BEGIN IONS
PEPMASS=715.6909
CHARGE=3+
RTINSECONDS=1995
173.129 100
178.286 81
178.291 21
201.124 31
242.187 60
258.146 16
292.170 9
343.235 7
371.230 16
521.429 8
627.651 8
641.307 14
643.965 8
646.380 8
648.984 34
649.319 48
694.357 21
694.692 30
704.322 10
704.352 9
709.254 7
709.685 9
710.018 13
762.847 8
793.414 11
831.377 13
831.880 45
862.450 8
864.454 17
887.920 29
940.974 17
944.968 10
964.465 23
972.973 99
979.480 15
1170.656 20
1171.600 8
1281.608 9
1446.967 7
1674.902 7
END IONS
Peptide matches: {"SIGLIHQDNSTDAM[Oxidation]EEIKK": "very high"}
PTMs: oxidation on M14
Calculated monoisotopic mass: 2144.0419 Da
Mass error: +4.2 ppm
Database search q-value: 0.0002
Protein's organism: Escherichia coli
Peaks accounted for: [(173.129, "a(2)"), (201.124, "b(2)"), (242.187, "IK internal"), (258.146, "b(3)"), (343.235, "a(4)"), (371.230, "b(4)"), (641.307, "b(12)^2+"), (646.380, "y(5)"), (648.984, "y(17)^3+"), (649.319, "y(17)^3+ isotope"), (694.357, "p-CH4SO^3+"), (694.692, "p-CH4SO^3+ isotope"), (709.685, "p-H2O^3+"), (710.018, "p-NH3^3+"), (762.847, "y(13)^2+"), (793.414, "y(6)"), (831.377, "y(14)^2+"), (864.454, "b(8)"), (887.920, "y(15)^2+"), (940.974, "y(17)-CH4SO^2+"), (964.465, "y(17)-NH3^2+"), (972.973, "y(17)^2+"), (979.480, "y(8)"), (1281.608, "b(12)")]

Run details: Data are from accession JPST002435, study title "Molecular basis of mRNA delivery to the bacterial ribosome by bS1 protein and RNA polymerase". Source organism: Escherichia coli. The sample: fraction: peptide SEC fraction 9. The peptides result from digestion with trypsin. MS/MS on Orbitrap Fusion Lumos, fragmentation by HCD.